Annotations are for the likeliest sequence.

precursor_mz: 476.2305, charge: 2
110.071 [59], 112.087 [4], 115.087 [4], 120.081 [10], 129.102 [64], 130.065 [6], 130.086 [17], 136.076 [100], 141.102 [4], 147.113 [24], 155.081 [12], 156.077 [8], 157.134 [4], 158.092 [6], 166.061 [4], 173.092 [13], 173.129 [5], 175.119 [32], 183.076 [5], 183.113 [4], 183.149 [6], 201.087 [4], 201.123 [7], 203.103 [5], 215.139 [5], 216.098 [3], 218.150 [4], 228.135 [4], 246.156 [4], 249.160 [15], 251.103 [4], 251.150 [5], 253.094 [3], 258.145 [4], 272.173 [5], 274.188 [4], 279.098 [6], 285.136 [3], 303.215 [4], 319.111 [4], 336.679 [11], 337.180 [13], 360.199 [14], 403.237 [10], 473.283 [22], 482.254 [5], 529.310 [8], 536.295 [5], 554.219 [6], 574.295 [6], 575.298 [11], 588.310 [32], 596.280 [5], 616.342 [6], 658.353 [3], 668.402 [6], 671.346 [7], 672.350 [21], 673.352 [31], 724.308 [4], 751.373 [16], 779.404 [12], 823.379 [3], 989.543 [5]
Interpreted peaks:
- y(1), 175.119
- y(2), 246.156
- y(3), 360.199
- y(4), 473.283
- y(5), 588.310
- y(6), 751.373
- b(2), 201.087
- y(1)-NH3, 158.092
- b(2)-H2O, 183.076
- a(2), 173.092
- imm R-NH3, 112.087
- imm Y, 136.076
Proposed sequence: EAYDINAR
Certainty: 99%
PTMs: none | Precursor mass error: +0.7 ppm | Bonds covered: 6 of 7 | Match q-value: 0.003 | Precursor neutral mass: 950.446 Da | Residues whose order the peaks leave open: E1-A2

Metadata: The proteins were cleaved with trypsin. Spectra were acquired by HCD fragmentation; the instrument was Orbitrap Exploris 480.